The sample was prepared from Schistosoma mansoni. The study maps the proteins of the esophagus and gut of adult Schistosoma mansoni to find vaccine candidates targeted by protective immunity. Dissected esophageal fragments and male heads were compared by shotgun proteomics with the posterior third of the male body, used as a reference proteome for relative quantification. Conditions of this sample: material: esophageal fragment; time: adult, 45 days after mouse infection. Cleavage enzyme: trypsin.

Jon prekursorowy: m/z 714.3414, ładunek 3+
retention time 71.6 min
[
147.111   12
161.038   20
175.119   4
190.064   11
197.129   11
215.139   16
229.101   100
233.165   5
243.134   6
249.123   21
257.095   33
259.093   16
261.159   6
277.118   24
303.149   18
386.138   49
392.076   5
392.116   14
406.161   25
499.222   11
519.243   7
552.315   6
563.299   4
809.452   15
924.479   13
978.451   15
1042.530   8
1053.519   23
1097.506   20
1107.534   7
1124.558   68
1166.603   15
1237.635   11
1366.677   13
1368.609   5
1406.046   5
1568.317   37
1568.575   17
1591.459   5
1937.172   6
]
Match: C(+39.99)IELFEEIAEDKENYKK (75%); other (25%)
Ion assignments: 147.111 [y(1)] | 215.139 [int. IE-CO] | 229.101 [a(2)] | 233.165 [int. LF-CO] | 243.134 [int. IE] | 249.123 [int. FE-CO] | 257.095 [b(2)] | 259.093 [int. EE] | 261.159 [int. LF] | 277.118 [int. FE] | 386.138 [b(3)] | 406.161 [int. FEE] | 499.222 [b(4)] | 519.243 [int. ELFE] | 552.315 [y(4)] | 809.452 [y(6)] | 924.479 [y(7)] | 1053.519 [y(8)] | 1107.534 [y(9)-NH3] | 1124.558 [y(9)] | 1237.635 [y(10)] | 1366.677 [y(11)]